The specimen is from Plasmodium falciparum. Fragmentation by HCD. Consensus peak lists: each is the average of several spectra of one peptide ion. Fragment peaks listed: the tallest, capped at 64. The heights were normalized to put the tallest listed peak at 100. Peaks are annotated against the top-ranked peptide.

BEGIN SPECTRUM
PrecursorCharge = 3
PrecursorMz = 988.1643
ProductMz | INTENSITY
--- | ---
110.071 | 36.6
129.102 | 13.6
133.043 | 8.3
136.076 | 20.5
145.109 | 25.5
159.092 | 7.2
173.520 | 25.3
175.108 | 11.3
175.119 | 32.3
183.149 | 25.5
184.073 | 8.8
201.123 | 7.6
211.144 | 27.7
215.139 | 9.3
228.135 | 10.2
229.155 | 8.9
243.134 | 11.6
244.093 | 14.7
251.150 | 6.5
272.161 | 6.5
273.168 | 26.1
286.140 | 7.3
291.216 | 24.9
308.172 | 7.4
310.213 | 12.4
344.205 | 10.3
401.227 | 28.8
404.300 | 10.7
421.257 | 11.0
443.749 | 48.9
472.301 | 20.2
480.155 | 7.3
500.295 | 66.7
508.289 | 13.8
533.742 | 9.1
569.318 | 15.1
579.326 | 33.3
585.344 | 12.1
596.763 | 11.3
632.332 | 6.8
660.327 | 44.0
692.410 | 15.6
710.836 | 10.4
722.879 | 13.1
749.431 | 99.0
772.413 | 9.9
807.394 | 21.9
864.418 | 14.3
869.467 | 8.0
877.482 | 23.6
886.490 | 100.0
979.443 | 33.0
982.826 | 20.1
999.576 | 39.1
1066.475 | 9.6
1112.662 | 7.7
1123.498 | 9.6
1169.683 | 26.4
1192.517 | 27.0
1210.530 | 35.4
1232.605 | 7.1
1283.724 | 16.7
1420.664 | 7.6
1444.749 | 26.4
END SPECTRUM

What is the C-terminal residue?
R = arginine.

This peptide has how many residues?
27 residues.

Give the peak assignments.
175.119 (y1 +R) | 421.257 (y3 +FV) | 508.289 (y4 +S) | 579.326 (y5 +A) | 692.410 (y6 +I) | 749.431 (y7 +G) | 886.490 (y8 +H) | 443.749 (y8++) | 999.576 (y9 +I) | 1112.662 (y10 +L) | 1169.683 (y11 +G) | 585.344 (y11++) | 1283.724 (y12 +N) | 273.168 (b1 +(itraq4)-Q) | 344.205 (b2 +A) | 401.227 (b3 +G) | 500.295 (b4 +V) | 660.327 (b5 +C(cam)) | 807.394 (b6 +F) | 864.418 (b7 +G) | 979.443 (b8 +D) | 1066.475 (b9 +S) | 1123.498 (b10 +G) | 1210.530 (b11 +S) | 1420.664 (b13 +PL) | 869.467 (y8-NH3) | 1192.517 (b11-H2O) | 472.301 (a4) | 632.332 (a5) | 183.149 (int. PL-CO) | 211.144 (int. PL) | 228.135 (int. AGV) | 251.150 (int. IH) | 272.161 (int. IAS) | 308.172 (int. IHG) | 310.213 (int. PLV) | 480.155 (int. C(cam)FGD) | 110.071 (imm(H)) | 133.043 (imm(C(cam))) | 145.109 (whole tag)

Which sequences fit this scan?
{"(itraq4)-QAGVC(cam)FGDSGSPLVC(cam)NGLIHGIASFVR": "confident, 99%"}

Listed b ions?
b1, b2, b3, b4, b5, b6, b7, b8, b9, b10, b11 and b13.

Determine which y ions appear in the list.
y1, y3, y4, y5, y6, y7, y8, y9, y10, y11 and y12.

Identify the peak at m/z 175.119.
The peak at m/z 175.119 is y1: the last residue (R), charge 1+.